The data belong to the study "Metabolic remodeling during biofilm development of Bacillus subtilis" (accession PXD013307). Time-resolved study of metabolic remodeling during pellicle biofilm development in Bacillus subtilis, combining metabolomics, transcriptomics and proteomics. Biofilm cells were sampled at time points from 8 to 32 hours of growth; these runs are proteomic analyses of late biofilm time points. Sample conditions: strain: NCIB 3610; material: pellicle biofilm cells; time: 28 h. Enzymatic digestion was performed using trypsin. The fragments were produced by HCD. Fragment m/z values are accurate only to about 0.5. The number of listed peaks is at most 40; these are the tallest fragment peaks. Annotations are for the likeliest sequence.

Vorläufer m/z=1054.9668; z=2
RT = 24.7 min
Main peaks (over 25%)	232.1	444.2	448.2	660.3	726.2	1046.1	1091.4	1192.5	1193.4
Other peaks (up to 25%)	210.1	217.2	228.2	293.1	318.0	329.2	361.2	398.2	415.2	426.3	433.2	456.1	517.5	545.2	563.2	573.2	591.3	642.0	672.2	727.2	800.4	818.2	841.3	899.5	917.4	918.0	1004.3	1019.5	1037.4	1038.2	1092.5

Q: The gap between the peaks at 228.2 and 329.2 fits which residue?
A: Gap: 101.0 | Match: threonine (T) | Residue mass: 101.0

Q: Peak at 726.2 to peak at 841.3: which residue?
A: The step is 115.1; aspartate (D) has residue mass 115.0 and matches it.

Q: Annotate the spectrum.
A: y2 +GR (232.1), y3 +E (361.2), y4 +S (448.2), y5 +D (563.2), y6 +Y (726.2), y7 +D (841.3), y8 +Y (1004.3), y9 +S (1091.4), y10 +T (1192.5), b2 +KV (228.2), b3 +T (329.2), b4 +D (444.2), b6 +TD (660.3), b9 +GTV (917.4), b2-H2O (210.1), b4-H2O (426.3), b8-H2O (800.4), b9-H2O (899.5), y5-H2O or b5 (545.2), precursor-H2O²⁺ (1046.1), y6 isotope (727.2), y9 isotope (1092.5), y10 isotope (1193.4)

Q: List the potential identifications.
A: KVTDTDGTVTSYDYDSEGR
Assignment confidence: 0.99

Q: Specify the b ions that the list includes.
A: b2, b3, b4, b6 and b9.